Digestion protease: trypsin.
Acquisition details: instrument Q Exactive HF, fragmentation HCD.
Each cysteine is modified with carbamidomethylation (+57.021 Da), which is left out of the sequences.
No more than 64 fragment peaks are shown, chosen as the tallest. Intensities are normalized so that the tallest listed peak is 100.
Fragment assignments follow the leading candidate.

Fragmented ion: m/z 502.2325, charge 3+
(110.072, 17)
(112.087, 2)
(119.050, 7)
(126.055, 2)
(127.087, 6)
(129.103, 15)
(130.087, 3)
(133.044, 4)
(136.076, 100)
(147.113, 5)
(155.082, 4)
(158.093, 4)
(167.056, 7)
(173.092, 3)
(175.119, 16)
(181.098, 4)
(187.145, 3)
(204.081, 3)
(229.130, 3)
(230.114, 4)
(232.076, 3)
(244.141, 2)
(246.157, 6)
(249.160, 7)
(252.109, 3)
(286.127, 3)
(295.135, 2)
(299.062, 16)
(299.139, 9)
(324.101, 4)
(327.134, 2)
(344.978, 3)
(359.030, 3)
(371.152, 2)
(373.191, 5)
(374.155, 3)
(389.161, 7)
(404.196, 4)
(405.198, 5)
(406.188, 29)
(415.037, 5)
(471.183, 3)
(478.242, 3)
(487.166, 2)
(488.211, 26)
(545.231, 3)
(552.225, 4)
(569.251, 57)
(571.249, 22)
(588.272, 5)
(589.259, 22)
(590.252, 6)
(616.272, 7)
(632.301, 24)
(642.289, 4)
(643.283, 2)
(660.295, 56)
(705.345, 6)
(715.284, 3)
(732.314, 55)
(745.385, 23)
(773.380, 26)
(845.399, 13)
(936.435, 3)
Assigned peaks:
175.119: y1 +R
246.157: y2 +A
406.188: y3 +C
569.251: y4 +Y
732.314: y5 +Y
845.399: y6 +L
244.141: b2 +RS
488.211: b4 +ED
589.259: b5 +T
295.135: b5++
660.295: b6 +A
773.380: b7 +L
936.435: b8 +Y
158.093: y1-NH3
229.130: y2-NH3
389.161: y3-NH3
552.225: y4-NH3
715.284: y5-NH3
471.183: b4-NH3
571.249: b5-H2O
286.127: b5-H2O++
642.289: b6-H2O
632.301: a6
745.385: a7
155.082: int TA-H2O
173.092: int TA
204.081: int CA-CO
232.076: int CA
299.139: int YY-CO
324.101: int YC
327.134: int YY
487.166: int YYC
112.087: immonium R-NH3
133.044: immonium C(cam)
136.076: immonium Y
Putative IDs:
* RSEDTALYYCAR (strong)
* RSEDTAIYYCAR (very weak)
Elemental formula: C63H97N19O22S | Calculated monoisotopic mass: 1503.6776 Da | Intensity explained: 77% | Bond coverage: 9 of 11 | Specificity: one end was not made by the enzyme